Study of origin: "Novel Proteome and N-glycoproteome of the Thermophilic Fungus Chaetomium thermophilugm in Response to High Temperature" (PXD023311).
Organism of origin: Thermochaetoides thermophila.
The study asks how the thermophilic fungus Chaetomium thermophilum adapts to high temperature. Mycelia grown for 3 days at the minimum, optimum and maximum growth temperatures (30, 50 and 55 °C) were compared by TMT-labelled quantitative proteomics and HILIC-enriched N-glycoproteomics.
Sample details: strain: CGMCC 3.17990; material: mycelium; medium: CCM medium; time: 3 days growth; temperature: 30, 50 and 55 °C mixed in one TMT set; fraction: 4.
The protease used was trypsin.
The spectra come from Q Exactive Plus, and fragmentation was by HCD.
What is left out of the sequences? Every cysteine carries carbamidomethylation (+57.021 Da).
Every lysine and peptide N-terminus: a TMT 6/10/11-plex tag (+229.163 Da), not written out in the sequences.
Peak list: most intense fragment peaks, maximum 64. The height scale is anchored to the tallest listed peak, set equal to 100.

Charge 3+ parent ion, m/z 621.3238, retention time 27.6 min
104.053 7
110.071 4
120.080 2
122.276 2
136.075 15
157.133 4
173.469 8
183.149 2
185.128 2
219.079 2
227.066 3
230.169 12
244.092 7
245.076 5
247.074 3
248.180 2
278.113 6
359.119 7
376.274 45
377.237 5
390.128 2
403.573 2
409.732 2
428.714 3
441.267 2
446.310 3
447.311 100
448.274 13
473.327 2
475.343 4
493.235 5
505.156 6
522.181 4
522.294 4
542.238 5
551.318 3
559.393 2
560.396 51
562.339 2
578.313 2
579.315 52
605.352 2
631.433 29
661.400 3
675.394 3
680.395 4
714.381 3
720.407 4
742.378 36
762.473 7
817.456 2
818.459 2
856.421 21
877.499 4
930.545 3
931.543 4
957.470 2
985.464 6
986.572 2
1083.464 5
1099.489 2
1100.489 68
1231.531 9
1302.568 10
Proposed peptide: FAMYNEDMAIAK
Est. probability: 99%
Other contenders: none
Molecular formula: C78[13C]8H134N16[15N]2O23S2
Theoretical neutral mass: 1860.9520 Da
Share of listed intensity explained: 85%
Bonds covered: 11 of 11
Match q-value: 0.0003
Source protein: alpha-amylase (CTHT_0020660, G0S3D9)
Protein positions: 324-335
Order not fixed by the main ion series: none
Peaks accounted for: Imm-M (104.053); Imm-F (120.080); Imm-Y (136.075); int. AI-CO (157.133); int. AI (185.128); int. DM-CO (219.079); int. ED-H2O (227.066); tag ion (230.169); int. NE (244.092); int. ED (245.076); int. DM (247.074); int. YN (278.113); int. NED (359.119); y1 (376.274); b1 (377.237); y2 (447.311); b2 (448.274); int. YNED (522.181); a3 (551.318); y3 (560.396); b3 (579.315); y4 (631.433); a4 (714.381); b4 (742.378); y5 (762.473); b5 (856.421); y6 (877.499); a6 (957.470); b6 (985.464); b7-NH3 (1083.464); b7 (1100.489); b8 (1231.531); b9 (1302.568)